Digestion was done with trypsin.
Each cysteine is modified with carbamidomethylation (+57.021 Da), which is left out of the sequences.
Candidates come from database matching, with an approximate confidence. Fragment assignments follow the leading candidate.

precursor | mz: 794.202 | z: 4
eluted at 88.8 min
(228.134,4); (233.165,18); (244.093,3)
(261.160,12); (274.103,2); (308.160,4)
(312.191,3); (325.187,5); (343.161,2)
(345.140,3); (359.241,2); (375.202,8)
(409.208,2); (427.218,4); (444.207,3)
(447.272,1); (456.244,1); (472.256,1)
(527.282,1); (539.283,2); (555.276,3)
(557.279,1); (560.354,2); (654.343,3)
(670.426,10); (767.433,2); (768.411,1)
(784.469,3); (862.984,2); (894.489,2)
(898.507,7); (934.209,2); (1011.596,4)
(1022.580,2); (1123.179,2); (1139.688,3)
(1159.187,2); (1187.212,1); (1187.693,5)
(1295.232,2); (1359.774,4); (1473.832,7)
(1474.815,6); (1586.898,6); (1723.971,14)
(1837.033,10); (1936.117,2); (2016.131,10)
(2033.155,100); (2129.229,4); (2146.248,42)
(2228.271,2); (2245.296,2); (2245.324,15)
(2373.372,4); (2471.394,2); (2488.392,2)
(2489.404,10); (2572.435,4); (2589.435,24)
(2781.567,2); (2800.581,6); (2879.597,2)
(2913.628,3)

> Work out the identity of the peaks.
m/z 359.241: y3
m/z 670.426: y6
m/z 784.469: y7
m/z 898.507: y8
m/z 1011.596: y9
m/z 1139.688: y10
m/z 1359.774: y12
m/z 1473.832: y13
m/z 1586.898: y14
m/z 1723.971: y15
m/z 1837.033: y16
m/z 1936.117: y17
m/z 2033.155: y18
m/z 2146.248: y19
m/z 2245.324: y20
m/z 1123.179: y20++
m/z 2373.372: y22
m/z 2488.392: y23
m/z 2589.435: y24
m/z 1295.232: y24++
m/z 2913.628: y27
m/z 261.160: b2
m/z 375.202: b3
m/z 472.256: b4
m/z 767.433: y7-NH3
m/z 2016.131: y18-NH3
m/z 2129.229: y19-NH3
m/z 2228.271: y20-NH3
m/z 2471.394: y23-NH3
m/z 2572.435: y24-NH3
m/z 2781.567: y26-H2O
m/z 233.165: a2
m/z 228.134: int. LN
m/z 244.093: int. DGA
m/z 274.103: int. TDG
m/z 312.191: int. PIT
m/z 325.187: int. LNP
m/z 343.161: int. DGAV
m/z 345.140: int. TDGA
m/z 427.218: int. PITD
m/z 447.272: int. PVLH
m/z 555.276: int. PITDGA
m/z 560.354: int. PVLHL

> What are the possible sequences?
FLNPITDGAVLPVLHLNGYKINNPTILAR
Chance of being right: 99%

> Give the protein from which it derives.
Phosphoketolase (SMACR_06396, A0A8S8ZI62), residues 209 to 237.

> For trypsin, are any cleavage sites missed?
The chain stayed uncut after K20, which makes 1.

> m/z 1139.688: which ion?
For m/z 1139.688, the assignment is y10: the last 10 residues (KINNPTILAR), charge 1+.